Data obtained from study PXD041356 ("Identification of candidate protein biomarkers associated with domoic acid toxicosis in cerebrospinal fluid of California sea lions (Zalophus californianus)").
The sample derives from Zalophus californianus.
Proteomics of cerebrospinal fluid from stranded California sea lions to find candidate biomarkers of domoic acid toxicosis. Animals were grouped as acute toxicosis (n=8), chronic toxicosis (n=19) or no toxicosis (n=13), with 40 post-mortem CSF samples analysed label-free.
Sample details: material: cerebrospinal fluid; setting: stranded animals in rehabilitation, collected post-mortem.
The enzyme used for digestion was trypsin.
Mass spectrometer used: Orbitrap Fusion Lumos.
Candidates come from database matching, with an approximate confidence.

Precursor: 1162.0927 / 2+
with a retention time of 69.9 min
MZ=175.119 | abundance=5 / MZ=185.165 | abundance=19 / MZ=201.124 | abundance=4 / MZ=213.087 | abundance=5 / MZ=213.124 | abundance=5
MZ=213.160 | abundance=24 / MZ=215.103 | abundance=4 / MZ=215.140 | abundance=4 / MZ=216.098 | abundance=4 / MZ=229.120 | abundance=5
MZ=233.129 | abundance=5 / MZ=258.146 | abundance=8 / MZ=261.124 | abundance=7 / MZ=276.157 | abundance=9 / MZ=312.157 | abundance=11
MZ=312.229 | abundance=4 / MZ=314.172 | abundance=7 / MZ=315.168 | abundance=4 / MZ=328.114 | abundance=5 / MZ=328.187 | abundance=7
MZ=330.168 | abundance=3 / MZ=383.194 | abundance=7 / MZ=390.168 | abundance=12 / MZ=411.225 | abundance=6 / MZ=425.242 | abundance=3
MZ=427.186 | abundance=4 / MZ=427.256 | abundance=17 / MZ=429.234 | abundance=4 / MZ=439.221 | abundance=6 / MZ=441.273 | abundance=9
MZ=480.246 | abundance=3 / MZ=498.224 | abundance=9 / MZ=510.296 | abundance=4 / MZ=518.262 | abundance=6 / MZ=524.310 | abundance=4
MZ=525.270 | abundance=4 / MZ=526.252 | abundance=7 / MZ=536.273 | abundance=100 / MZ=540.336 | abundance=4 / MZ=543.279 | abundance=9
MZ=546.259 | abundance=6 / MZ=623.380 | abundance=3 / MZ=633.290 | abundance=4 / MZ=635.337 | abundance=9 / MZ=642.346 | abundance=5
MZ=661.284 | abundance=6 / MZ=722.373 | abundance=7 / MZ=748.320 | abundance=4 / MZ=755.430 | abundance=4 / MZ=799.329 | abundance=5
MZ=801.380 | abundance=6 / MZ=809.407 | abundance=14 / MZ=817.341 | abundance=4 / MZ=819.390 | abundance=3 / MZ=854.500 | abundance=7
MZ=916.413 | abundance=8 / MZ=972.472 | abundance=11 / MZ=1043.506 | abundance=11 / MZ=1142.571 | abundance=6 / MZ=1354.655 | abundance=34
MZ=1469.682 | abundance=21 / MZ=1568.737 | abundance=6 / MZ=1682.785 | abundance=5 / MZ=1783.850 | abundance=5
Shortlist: {"LVVDLTNVDPDVAYSSVPYEK": "99%"}
PTMs: none
Chemical formula: C105H163N23O36
Calculated mass: 2322.1631 Da
Error: +3.3 ppm
Matched intensity: 80%
Bonds covered: 17 of 20
Measured neutral mass: 2322.171 Da
Peak assignments:
MZ=175.119 | abundance=5 | ann=? / MZ=185.165 | abundance=19 | ann=a2 / MZ=201.124 | abundance=4 | ann=internal DL-CO / MZ=213.087 | abundance=5 | ann=internal DP / MZ=213.124 | abundance=5 | ann=?
MZ=213.160 | abundance=24 | ann=b2 / MZ=215.103 | abundance=4 | ann=internal VD / MZ=215.140 | abundance=4 | ann=internal LT / MZ=216.098 | abundance=4 | ann=internal TN / MZ=229.120 | abundance=5 | ann=internal DL
MZ=233.129 | abundance=5 | ann=internal PY-CO / MZ=258.146 | abundance=8 | ann=y2-H2O / MZ=261.124 | abundance=7 | ann=internal PY / MZ=276.157 | abundance=9 | ann=y2 / MZ=312.157 | abundance=11 | ann=internal VDP
MZ=312.229 | abundance=4 | ann=b3 / MZ=314.172 | abundance=7 | ann=internal VVD / MZ=315.168 | abundance=4 | ann=internal TNV / MZ=328.114 | abundance=5 | ann=internal DPD / MZ=328.187 | abundance=7 | ann=internal VDL
MZ=330.168 | abundance=3 | ann=internal DLT / MZ=383.194 | abundance=7 | ann=internal PDVA / MZ=390.168 | abundance=12 | ann=internal PYE / MZ=411.225 | abundance=6 | ann=? / MZ=425.242 | abundance=3 | ann=?
MZ=427.186 | abundance=4 | ann=internal VDPD / MZ=427.256 | abundance=17 | ann=b4 / MZ=429.234 | abundance=4 | ann=internal VDLT / MZ=439.221 | abundance=6 | ann=y3 / MZ=441.273 | abundance=9 | ann=?
MZ=480.246 | abundance=3 | ann=? / MZ=498.224 | abundance=9 | ann=? / MZ=510.296 | abundance=4 | ann=? / MZ=518.262 | abundance=6 | ann=y4-H2O / MZ=524.310 | abundance=4 | ann=?
MZ=525.270 | abundance=4 | ann=? / MZ=526.252 | abundance=7 | ann=? / MZ=536.273 | abundance=100 | ann=y4 / MZ=540.336 | abundance=4 | ann=b5 / MZ=543.279 | abundance=9 | ann=?
MZ=546.259 | abundance=6 | ann=internal PDVAY / MZ=623.380 | abundance=3 | ann=b6-H2O / MZ=633.290 | abundance=4 | ann=internal PDVAYS / MZ=635.337 | abundance=9 | ann=y5 / MZ=642.346 | abundance=5 | ann=?
MZ=661.284 | abundance=6 | ann=? / MZ=722.373 | abundance=7 | ann=y6 / MZ=748.320 | abundance=4 | ann=? / MZ=755.430 | abundance=4 | ann=b7 / MZ=799.329 | abundance=5 | ann=?
MZ=801.380 | abundance=6 | ann=? / MZ=809.407 | abundance=14 | ann=y7 / MZ=817.341 | abundance=4 | ann=? / MZ=819.390 | abundance=3 | ann=? / MZ=854.500 | abundance=7 | ann=b8
MZ=916.413 | abundance=8 | ann=? / MZ=972.472 | abundance=11 | ann=y8 / MZ=1043.506 | abundance=11 | ann=y9 / MZ=1142.571 | abundance=6 | ann=y10 / MZ=1354.655 | abundance=34 | ann=y12
MZ=1469.682 | abundance=21 | ann=y13 / MZ=1568.737 | abundance=6 | ann=y14 / MZ=1682.785 | abundance=5 | ann=y15 / MZ=1783.850 | abundance=5 | ann=y16